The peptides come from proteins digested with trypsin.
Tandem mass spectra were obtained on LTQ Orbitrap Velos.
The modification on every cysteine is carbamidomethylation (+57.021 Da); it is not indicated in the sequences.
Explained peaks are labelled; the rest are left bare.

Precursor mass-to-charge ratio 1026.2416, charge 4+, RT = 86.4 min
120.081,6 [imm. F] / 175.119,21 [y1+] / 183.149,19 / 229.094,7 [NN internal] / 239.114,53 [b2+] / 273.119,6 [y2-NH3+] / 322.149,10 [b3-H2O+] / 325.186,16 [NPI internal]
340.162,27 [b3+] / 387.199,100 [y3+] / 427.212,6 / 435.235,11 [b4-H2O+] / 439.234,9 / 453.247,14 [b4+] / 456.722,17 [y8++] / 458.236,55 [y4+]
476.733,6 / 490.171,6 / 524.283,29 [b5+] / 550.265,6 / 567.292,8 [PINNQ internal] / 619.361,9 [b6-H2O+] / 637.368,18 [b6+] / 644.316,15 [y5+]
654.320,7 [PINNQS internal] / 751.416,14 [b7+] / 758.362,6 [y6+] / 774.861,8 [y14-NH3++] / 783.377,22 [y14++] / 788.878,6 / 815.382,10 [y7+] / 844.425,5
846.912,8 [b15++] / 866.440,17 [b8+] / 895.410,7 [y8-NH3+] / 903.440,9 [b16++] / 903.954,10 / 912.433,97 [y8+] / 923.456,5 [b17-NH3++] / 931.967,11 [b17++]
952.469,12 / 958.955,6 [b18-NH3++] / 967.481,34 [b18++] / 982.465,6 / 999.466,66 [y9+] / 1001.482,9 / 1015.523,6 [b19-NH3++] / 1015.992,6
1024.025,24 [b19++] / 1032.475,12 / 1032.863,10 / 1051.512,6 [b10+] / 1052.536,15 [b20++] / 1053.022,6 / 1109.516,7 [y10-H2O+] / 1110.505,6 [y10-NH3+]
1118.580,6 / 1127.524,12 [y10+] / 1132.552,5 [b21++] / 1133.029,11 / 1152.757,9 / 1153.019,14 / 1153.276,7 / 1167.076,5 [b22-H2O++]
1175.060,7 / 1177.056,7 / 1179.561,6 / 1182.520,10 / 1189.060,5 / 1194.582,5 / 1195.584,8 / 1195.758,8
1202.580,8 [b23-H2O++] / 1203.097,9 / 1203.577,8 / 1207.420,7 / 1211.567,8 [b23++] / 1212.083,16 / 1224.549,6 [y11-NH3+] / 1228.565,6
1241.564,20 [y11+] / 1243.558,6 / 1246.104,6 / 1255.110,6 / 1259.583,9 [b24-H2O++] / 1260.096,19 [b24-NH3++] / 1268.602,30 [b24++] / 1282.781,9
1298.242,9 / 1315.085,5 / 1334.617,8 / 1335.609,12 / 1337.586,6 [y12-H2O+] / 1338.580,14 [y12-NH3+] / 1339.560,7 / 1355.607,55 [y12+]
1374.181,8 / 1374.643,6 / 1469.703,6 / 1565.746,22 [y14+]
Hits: {"THTIAINN[+0.9840]ANTFQHQLGALGCSANPINNQSPGNWAPDR isolated at M+1": "90%"}
Molecular formula: C174H266N56O58S
Bonds covered: 28 of 37
Neutral mass: 4100.937 Da (M+1 peak)
Residues whose order the peaks leave open: T1-H2, A9-N10, T11-Q15, S22-A23, P25-I26, P36-D37